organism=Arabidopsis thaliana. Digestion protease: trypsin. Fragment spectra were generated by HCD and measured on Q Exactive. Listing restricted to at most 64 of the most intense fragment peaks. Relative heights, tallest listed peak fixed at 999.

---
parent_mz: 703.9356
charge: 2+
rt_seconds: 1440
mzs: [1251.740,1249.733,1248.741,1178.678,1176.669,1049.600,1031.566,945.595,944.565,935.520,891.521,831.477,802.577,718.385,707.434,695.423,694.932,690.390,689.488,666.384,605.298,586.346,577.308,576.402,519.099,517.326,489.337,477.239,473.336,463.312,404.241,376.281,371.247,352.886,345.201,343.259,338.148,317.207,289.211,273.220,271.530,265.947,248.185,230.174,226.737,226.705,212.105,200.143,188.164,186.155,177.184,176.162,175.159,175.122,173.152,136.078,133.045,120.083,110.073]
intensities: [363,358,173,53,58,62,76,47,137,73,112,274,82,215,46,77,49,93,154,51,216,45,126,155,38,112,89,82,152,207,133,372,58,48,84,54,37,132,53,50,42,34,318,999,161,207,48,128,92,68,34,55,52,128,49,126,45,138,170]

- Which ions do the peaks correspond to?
  y(1) +K[TMT6plex] at 376.281, y(2) +S at 463.312, y(3) +L at 576.402, y(4) +L at 689.488, y(5) +L at 802.577, b(1) +[TMT6plex]-S at 317.207, b(2) +C[Carbamidomethyl] at 477.239, b(3) +Q at 605.298, b(4) +L at 718.385, b(5) +L at 831.477, b(6) +L at 944.565, a(1) at 289.211, a(3) at 577.308, a(4) at 690.390, precursor-H2O^2 at 694.932, precursor-NH3^2 at 695.423, C(cam) immonium at 133.045, whole tag at 230.174

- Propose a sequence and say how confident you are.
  {"[TMT6plex]-SC[Carbamidomethyl]QLLLSK[TMT6plex]": "firm"}

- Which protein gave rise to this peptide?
  Hexosyltransferase GAUT11 (GAUT11, Q949Q1), residues 113 to 120 (other genes whose proteins hold it: 1).

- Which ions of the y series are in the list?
  y1, y2, y3, y4 and y5.

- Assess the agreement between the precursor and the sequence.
  Calculated m/z 703.9257 implies an error of +14.1 ppm.